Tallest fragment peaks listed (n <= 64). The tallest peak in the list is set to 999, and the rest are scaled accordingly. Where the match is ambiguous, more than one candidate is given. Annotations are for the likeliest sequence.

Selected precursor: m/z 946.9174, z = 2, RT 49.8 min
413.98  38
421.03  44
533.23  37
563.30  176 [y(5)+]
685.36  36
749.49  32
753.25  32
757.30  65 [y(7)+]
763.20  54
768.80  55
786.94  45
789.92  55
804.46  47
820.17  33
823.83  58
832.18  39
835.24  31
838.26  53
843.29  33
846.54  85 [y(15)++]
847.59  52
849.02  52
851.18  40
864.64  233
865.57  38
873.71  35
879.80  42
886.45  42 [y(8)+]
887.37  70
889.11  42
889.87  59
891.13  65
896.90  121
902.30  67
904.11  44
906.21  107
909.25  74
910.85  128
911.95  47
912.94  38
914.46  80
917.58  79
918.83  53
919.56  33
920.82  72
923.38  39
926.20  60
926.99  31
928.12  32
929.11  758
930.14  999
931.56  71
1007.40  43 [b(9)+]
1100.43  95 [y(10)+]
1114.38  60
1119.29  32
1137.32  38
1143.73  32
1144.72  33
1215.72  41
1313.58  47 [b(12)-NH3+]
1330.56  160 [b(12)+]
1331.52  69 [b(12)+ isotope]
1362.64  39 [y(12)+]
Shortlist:
- SNLSEFDDVEGHPGFDK	0.99
Mods: none
Chemical formula: C82H117N21O31
Monoisotopic mass: 1891.8224 Da
Share of listed intensity explained: 15%
Backbone bonds with an ion: 6 of 16
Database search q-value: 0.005

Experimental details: The peptides result from digestion with trypsin. Fragmentation: CID. Fragment m/z values are accurate only to about 0.5.